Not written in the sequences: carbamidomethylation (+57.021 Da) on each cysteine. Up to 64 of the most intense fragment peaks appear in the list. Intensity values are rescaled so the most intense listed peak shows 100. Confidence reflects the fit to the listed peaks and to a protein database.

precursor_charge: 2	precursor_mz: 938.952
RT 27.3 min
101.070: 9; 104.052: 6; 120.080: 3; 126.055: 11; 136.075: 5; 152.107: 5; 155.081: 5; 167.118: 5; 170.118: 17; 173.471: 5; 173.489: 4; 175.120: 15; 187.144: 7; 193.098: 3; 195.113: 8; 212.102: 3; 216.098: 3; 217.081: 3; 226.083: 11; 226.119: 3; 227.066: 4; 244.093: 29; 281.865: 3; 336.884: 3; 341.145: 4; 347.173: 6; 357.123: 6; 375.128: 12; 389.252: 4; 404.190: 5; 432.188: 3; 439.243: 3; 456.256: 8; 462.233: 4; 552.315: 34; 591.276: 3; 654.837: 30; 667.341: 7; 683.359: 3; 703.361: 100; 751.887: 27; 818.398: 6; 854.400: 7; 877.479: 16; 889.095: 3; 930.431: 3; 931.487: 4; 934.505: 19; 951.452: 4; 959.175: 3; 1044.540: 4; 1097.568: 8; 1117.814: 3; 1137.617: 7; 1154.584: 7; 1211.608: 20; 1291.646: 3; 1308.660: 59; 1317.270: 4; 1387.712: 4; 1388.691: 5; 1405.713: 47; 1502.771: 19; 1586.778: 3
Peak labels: 175.120 = y1+ | 389.252 = y2+ | 552.315 = y3+ | 667.341 = y4+ | 877.479 = y6+ | 934.505 = y7+ | 1097.568 = y8+ | 1154.584 = y9+ | 1211.608 = y10+ | 1308.660 = y11+ | 654.837 = y11++ | 1405.713 = y12+ | 703.361 = y12++ | 1502.771 = y13+ | 751.887 = y13++ | 244.093 = b2+ | 1291.646 = y11-NH3+ | 1387.712 = y12-H2O+ | 1388.691 = y12-NH3+ | 226.083 = b2-H2O+ | 227.066 = b2-NH3+ | 357.123 = b3-H2O+ | 101.070 = a1+ | 216.098 = a2+ | 930.431 = precursor-NH3++ | 155.081 = internal PG | 167.118 = internal PP-CO | 195.113 = internal PP | 212.102 = internal PGG | 432.188 = internal PGGYG | 104.052 = imm(M) | 136.075 = imm(Y)
Peptide candidates: {"QDMPPPGGYGPIDYK(+86.04)R": "very likely"}
Theoretical neutral mass: 1875.8825 Da | Explained intensity: 77% | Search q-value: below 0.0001 | Protein: NADH dehydrogenase [ubiquinone] 1 alpha subcomplex subunit 13 (Ndufa13, Q9ERS2) | Protein positions: 8-23 | Order not fixed by the main ion series: Q1-D2, P11-I12

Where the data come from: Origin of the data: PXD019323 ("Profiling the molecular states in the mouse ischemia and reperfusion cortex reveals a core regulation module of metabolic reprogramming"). Sample source (organism): Mus musculus. Digested with trypsin. Data were collected with HCD fragmentation on Q Exactive Plus.